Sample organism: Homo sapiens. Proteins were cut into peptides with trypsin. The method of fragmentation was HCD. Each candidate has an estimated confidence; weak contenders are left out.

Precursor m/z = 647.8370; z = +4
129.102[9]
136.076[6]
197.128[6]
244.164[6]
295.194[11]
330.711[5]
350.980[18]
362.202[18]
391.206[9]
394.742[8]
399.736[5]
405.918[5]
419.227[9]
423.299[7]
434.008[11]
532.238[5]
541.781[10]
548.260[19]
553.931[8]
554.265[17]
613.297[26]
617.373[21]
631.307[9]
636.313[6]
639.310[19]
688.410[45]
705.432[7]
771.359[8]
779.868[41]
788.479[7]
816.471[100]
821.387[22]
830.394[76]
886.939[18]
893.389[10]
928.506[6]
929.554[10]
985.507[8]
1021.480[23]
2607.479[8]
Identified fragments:
y3 +NTK 362.202
y5 +AD 548.260
y8 +ESE 893.389
y9 +K 1021.480
y11^2+ +HL 636.313
y14^2+ +GTE 779.868
y15^2+ +T 830.394
y15^3+ 553.931
y16^2+ +I 886.939
b3 +SFR 391.206
b5 +IL 617.373
b6 +A 688.410
b7 +Q 816.471
b8 +I 929.554
y1-H2O 129.102
y14-NH3^2+ 771.359
y15-H2O^2+ 821.387
b7-H2O^2+ 399.736
a7 788.479
First choice: SFRILAQITGTEHLKESEADNTK
Certainty: 99%
Competing matches: none
Monoisotopic mass: 2587.3242 Da
Intensity explained: 69%
Observed mass: 2587.319 Da
Order not shown by the fragments: S1-R3, G10-E12, H13-L14, E16-E18, A19-D20, N21-K23